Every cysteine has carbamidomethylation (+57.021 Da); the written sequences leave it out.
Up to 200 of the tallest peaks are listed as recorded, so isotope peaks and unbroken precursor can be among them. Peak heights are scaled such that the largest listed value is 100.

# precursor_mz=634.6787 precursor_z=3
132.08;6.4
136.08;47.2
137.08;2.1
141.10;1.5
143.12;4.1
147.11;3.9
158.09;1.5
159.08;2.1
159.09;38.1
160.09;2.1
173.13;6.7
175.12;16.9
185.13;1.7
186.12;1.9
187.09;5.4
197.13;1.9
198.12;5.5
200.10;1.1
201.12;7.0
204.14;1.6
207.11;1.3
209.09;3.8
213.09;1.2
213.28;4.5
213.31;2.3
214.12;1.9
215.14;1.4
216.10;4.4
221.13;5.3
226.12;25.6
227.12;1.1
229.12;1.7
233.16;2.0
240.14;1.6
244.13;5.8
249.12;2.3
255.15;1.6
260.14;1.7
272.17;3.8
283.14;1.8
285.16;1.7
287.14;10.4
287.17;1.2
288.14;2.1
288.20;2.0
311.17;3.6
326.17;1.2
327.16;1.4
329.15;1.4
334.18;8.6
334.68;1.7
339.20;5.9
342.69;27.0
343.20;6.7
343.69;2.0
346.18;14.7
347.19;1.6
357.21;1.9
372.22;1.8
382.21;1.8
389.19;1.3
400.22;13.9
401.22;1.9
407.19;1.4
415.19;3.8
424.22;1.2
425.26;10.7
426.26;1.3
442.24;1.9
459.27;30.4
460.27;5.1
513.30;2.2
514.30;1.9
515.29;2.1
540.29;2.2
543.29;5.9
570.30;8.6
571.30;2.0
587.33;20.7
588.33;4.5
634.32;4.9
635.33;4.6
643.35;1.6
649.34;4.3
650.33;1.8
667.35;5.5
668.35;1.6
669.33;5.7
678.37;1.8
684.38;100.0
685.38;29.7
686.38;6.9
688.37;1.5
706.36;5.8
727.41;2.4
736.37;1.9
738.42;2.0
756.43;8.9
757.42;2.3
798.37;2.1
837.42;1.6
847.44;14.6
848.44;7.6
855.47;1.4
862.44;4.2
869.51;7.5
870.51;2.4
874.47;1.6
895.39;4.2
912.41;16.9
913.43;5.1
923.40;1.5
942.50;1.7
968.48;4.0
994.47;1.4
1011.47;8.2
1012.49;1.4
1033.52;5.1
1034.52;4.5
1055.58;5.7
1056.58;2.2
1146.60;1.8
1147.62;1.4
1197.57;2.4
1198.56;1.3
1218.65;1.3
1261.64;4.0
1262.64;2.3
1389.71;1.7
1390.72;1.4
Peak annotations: 175.12 y1, 346.18 y3, 459.27 y4, 587.33 y5, 684.38 y6, 342.69 y6(2+), 847.44 y7, 424.22 y7(2+), 1033.52 y8, 1146.60 y9, 201.12 b2, 400.22 b4, 513.30 b5, 756.43 b7, 869.51 b8, 1055.58 b9, 1218.65 b10, 158.09 y1-NH3, 442.24 y4-NH3, 570.30 y5-NH3, 667.35 y6-NH3, 334.18 y6-NH3(2+), 311.17 b3-H2O, 382.21 b4-H2O, 738.42 b7-H2O, 173.13 a2, 372.22 a4, 185.13 internal-AI, 198.12 internal-PQ-CO, 200.10 internal-QA, 216.10 internal-SQ, 226.12 internal-PQ, 229.12 internal-DL, 287.14 internal-SQA, 339.20 internal-PQI, 357.21 internal-IKD, 415.19 internal-DLW, 543.29 internal-KDLW, 136.08 imm. Y, 159.09 imm. W, 137.08 imm. Y isotope, 160.09 imm. W isotope, 227.12 internal-PQ isotope, 288.14 internal-SQA isotope, 334.68 y6-NH3(2+) isotope, 343.20 y6(2+) isotope, 347.19 y3 isotope, 460.27 y4 isotope, 571.30 y5-NH3 isotope, 588.33 y5 isotope, 668.35 y6-NH3 isotope, 685.38 y6 isotope, 686.38 y6 2nd isotope, 848.44 y7 isotope, 870.51 b8 isotope, 1034.52 y8 isotope, 1056.58 b9 isotope
Peptide matches:
1) ISQAIKDLWYPQIGNR (high, 99%)
Modifications: none; Elemental formula: C87H136N24O24; Error: -0.9 ppm; Explained intensity: 72%; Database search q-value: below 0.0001; Source protein: Cytochrome c oxidase subunit 4 (DPMN_175870, A0A9D4E7E2); Position in protein: 48-63; Taxon: Dreissena polymorpha; Order not shown by the fragments: I1-S2, Q3-A4, K6-D7, G14-N15
Apparently also in the isolation window: DKTFLTWVNEEDHLR/3 at m/z 634.98, with 244.13 b2, 288.20 y2, 425.26 y3, 540.29 y4, 669.33 y5, 798.37 y6, 912.41 y7, 1197.57 y9

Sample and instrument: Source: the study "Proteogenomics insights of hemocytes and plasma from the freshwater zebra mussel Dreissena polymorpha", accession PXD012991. Sample organism: Dreissena polymorpha. Proteolytic enzyme: trypsin. Tandem mass spectra were obtained on Q Exactive.